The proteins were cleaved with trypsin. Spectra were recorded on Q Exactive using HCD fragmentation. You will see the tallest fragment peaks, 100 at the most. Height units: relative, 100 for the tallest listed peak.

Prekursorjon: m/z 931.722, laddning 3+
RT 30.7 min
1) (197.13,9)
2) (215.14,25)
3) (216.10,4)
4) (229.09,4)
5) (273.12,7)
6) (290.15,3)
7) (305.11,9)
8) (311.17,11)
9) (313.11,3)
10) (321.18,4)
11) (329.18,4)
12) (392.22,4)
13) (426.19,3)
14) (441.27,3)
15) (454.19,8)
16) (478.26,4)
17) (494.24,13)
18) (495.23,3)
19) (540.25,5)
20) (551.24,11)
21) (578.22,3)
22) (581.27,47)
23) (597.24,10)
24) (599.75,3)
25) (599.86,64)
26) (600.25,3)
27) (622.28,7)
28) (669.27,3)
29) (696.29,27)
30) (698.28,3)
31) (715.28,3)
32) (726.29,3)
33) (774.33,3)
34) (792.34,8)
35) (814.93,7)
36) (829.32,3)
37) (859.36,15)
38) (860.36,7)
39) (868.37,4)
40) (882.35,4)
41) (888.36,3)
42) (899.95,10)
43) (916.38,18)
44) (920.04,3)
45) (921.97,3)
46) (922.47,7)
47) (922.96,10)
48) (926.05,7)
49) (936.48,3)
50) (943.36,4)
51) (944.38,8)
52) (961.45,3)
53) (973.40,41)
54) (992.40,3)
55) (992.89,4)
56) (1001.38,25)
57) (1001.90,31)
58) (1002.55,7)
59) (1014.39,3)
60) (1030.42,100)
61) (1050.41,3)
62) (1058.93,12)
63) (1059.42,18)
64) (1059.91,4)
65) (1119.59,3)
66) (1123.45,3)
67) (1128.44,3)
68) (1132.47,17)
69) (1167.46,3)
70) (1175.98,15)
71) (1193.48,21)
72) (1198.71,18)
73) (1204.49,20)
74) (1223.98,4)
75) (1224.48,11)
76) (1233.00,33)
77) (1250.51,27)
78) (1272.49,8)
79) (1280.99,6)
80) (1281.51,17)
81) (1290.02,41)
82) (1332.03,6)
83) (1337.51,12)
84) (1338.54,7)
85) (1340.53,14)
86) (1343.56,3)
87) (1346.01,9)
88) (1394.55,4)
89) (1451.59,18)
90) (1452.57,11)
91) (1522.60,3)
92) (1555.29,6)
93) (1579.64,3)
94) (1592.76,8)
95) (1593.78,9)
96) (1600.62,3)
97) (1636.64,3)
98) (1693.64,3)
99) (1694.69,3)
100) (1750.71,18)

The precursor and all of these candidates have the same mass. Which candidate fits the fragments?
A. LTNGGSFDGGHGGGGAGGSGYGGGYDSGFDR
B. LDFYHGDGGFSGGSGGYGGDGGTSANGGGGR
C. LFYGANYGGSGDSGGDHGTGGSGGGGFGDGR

A
Ion matches (b and y): 29 for A, 7 for B and 4 for C.

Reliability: secure
Fragment matches: b2-H2O 197.13 | b2 215.14 | TN internal 216.10 | NGG internal 229.09 | y2-NH3 273.12 | y2 290.15 | b3-H2O 311.17 | b3 329.18 | b5-NH3 426.19 | y4 494.24 | y5 581.27 | y11²⁺ 597.24 | y13²⁺ 669.27 | y6 696.29 | y15²⁺ 726.29 | b8-H2O 774.33 | b20-NH3²⁺ 792.34 | y7 859.36 | y8 916.38 | parent-NH3³⁺ 926.05 | y21²⁺ 944.38 | y9 973.40 | y23-H2O²⁺ 992.40 | y23-NH3²⁺ 992.89 | y10 1030.42 | y24-NH3²⁺ 1050.41 | y24²⁺ 1058.93 | y24²⁺+i 1059.42 | y25-H2O²⁺ 1123.45 | y25²⁺ 1132.47 | y26-NH3²⁺ 1167.46 | y26²⁺ 1175.98 | y11 1193.48 | y27²⁺ 1204.49 | y28-H2O²⁺ 1223.98 | y28-NH3²⁺ 1224.48 | y28²⁺ 1233.00 | y12 1250.51 | y29-H2O²⁺ 1280.99 | y29-NH3²⁺ 1281.51 | y29²⁺ 1290.02 | y30-NH3²⁺ 1332.03 | y30²⁺ 1340.53 | y14 1394.55 | y15 1451.59 | y16 1522.60 | y17 1579.64 | y18 1636.64 | y20 1750.71